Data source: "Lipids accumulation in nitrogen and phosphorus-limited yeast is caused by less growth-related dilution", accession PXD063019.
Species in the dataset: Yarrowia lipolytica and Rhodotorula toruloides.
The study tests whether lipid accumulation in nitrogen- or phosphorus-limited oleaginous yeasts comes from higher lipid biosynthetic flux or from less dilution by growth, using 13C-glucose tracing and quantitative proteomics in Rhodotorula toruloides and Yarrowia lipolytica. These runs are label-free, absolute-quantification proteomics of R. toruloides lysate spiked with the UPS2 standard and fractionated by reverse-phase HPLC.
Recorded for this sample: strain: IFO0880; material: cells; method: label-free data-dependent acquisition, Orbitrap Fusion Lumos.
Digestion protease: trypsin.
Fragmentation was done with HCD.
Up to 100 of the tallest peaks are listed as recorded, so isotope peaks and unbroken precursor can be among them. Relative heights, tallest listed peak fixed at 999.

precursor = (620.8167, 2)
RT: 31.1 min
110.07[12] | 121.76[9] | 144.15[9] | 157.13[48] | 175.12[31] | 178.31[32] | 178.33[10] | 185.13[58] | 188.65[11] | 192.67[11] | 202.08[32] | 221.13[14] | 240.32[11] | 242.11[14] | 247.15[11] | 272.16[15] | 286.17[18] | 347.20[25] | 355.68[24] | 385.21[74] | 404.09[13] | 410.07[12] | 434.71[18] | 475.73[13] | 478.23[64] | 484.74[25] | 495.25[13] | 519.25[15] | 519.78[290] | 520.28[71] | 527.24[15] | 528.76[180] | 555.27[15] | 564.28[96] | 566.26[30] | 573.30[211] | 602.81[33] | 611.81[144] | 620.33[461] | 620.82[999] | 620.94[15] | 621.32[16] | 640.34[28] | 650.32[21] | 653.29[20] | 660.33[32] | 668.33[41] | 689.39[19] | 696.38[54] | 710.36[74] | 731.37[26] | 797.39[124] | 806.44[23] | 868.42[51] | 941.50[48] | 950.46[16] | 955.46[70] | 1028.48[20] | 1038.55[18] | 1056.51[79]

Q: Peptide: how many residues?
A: Residues: 12.

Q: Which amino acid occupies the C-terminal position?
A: Arginine, i.e. R.

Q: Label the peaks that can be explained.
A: 175.12 y1; 347.20 y3; 573.30 y5; 710.36 y6; 355.68 y6++; 797.39 y7; 868.42 y8; 434.71 y8++; 955.46 y9; 478.23 y9++; 1056.51 y10; 528.76 y10++; 564.28 y11++; 185.13 b2; 286.17 b3; 668.33 b7; 555.27 y11-H2O++; 650.32 b7-H2O; 157.13 a2; 640.34 a7; 611.81 prec-H2O++; 620.82 prec++; 110.07 imm H; 621.32 prec++ iso1

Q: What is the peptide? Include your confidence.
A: LATSASHPETAR (confidence 99%)

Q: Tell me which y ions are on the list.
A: y1, y3, y5, y6, y7, y8, y9, y10 and y11.

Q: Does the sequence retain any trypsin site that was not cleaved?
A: No, none.